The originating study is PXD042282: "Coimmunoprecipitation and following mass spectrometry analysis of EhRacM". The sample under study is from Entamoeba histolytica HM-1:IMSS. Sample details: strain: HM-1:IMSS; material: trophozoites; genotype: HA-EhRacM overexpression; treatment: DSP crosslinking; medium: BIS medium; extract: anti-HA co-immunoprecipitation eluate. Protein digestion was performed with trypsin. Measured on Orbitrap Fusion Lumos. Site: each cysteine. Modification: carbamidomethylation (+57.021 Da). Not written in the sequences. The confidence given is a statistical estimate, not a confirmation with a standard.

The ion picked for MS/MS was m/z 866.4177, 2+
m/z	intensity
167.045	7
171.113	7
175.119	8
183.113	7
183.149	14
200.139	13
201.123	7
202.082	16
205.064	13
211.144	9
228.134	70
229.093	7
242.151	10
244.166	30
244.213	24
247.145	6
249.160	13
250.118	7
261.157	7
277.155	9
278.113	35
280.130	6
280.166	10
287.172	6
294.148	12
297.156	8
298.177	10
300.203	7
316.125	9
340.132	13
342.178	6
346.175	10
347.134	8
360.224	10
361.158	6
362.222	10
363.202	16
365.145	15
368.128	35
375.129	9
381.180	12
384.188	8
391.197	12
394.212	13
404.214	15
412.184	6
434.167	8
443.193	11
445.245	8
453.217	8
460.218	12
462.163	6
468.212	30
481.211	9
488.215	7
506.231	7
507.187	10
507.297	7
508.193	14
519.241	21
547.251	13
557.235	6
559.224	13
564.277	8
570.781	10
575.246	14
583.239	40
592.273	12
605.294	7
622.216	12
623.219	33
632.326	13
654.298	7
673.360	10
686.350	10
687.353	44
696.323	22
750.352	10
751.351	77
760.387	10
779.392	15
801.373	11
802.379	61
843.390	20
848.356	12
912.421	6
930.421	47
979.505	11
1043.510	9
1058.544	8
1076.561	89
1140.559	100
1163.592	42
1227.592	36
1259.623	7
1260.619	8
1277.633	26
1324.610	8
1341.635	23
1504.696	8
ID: GGIYNSPISFIDSSM(+15.99)K (high, 99%)
Elemental formula: C76H118N18O26S
Theoretical neutral mass: 1730.8185 Da
Precursor error: +1.3 ppm
Intensity explained: 49%
Bond coverage: 12 of 15
From protein: Chitinase domain-containing protein 1 (EHI_001880, C4M5K2)
Taxon: Entamoeba histolytica
Order not fixed by the main ion series: G1-I3, M15-K16
Ions assigned: 200.139: a3, 228.134: b3, 280.166: internal SPI-H2O, 294.148: y2, 298.177: internal SPI, 347.134: internal YNS-H2O, 363.202: a4, 365.145: internal YNS, 381.180: y3, 391.197: b4, 404.214: y4-CH4SO, 445.245: internal PISF, 468.212: y4, 488.215: b5-NH3, 519.241: y5-CH4SO, 564.277: a6, 570.781: y10++, 575.246: b6-NH3, 583.239: y5, 592.273: b6, 605.294: y11-H2O++, 632.326: y6-CH4SO, 696.323: y6, 779.392: y7-CH4SO, 843.390: y7, 912.421: y8-H2O, 930.421: y8, 979.505: y9-CH4SO, 1043.510: y9, 1076.561: y10-CH4SO, 1140.559: y10, 1163.592: y11-CH4SO, 1227.592: y11, 1277.633: y12-CH4SO, 1324.610: y12-NH3, 1341.635: y12, 1504.696: y13